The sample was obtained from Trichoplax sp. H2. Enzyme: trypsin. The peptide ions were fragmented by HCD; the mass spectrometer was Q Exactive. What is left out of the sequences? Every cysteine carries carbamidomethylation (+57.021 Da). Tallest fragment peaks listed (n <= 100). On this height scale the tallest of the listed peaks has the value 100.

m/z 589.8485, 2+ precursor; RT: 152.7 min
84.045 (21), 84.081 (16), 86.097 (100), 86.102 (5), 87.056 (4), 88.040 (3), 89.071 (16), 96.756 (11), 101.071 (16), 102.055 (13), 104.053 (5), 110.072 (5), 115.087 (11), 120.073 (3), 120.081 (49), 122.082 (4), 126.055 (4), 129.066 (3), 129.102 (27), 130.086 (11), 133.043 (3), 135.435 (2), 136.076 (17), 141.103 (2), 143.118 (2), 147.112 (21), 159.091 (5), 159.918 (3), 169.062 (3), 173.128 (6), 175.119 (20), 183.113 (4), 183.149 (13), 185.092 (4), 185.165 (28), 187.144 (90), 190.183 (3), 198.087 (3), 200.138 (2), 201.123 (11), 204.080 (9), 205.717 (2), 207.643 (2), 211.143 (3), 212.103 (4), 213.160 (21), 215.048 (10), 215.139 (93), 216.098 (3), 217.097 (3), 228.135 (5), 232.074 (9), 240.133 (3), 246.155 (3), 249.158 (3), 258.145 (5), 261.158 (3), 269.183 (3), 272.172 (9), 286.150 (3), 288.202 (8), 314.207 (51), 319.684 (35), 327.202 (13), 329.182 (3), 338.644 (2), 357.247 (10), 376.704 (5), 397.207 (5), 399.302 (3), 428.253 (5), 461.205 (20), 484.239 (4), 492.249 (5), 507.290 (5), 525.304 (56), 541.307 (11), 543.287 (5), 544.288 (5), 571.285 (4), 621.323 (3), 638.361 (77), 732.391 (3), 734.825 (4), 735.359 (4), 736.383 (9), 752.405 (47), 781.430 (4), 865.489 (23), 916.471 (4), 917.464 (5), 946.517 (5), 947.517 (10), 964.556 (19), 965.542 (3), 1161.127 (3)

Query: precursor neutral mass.
1177.682 Da, obtained as 2 × (m/z − 1.00728).

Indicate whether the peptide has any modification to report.
No, nothing to report.

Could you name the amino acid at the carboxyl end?
Arginine (R)

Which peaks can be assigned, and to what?
175.119 -> y1 +R, 272.172 -> y2 +P, 541.307 -> y5 +PTA, 638.361 -> y6 +P, 319.684 -> y6^2, 752.405 -> y7 +N, 376.704 -> y7^2, 865.489 -> y8 +I, 964.556 -> y9 +V, 215.139 -> b2 +TI, 314.207 -> b3 +V, 187.144 -> a2, 185.165 -> int(IV-CO), 200.138 -> int(IN-CO), 212.103 -> int(NP), 213.160 -> int(IV), 228.135 -> int(IN), 327.202 -> int(VIN), 86.097 -> imm. L/I, 87.056 -> imm. N

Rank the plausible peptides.
TIVINPPTAPR
Estimated probability: 99%

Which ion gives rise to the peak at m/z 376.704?
Ion: y7^2. m/z: 376.704. Corresponds to the last 7 residues (NPPTAPR), charge 2+.

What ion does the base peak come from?
The peak at m/z 86.097 is assigned to imm. L/I, which represents the immonium ion of leucine or isoleucine.

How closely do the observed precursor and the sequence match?
The calculated value is m/z 589.8482, and the resulting error is +0.5 ppm.